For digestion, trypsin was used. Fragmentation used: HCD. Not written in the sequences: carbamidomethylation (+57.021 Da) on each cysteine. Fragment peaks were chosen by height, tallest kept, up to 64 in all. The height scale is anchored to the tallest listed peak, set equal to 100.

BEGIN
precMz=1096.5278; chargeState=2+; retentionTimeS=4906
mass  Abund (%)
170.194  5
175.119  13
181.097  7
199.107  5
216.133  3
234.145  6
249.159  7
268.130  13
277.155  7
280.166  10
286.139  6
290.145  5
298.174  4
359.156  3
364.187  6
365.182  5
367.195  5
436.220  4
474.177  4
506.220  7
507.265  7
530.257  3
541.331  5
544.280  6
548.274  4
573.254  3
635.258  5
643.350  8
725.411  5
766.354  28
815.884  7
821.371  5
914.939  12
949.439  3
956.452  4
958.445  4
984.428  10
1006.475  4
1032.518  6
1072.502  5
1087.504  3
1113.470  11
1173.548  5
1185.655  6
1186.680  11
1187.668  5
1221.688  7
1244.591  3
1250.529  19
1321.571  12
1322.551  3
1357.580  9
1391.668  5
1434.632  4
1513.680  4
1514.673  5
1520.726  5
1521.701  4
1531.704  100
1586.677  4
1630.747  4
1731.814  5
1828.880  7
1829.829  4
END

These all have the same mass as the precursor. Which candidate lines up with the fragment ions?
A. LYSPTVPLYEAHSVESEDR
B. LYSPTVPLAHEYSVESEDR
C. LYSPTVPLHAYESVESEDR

Option B, LYSPTVPLAHEYSVESEDR. b and y ions matched in the spectrum: 17 for A, 20 for B and 18 for C.

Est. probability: 0.99
Fragment annotation:
175.119,y1
181.097,int(PT-H2O)
199.107,int(PT)
249.159,a2
268.130,int(SPT-H2O)
277.155,b2
280.166,int(PTV-H2O)
286.139,int(SPT)
290.145,y2
298.174,int(PTV)
364.187,b3
506.220,y4
544.280,b5-H2O
635.258,y5
643.350,b6-H2O
766.354,y13 2+
815.884,y14 2+
821.371,y7
914.939,y16 2+
949.439,y17-H2O 2+
958.445,y17 2+
984.428,y8
1113.470,y9
1250.529,y10
1321.571,y11
1434.632,y12
1513.680,y13-H2O
1514.673,y13-NH3
1531.704,y13
1630.747,y14
1731.814,y15
1828.880,y16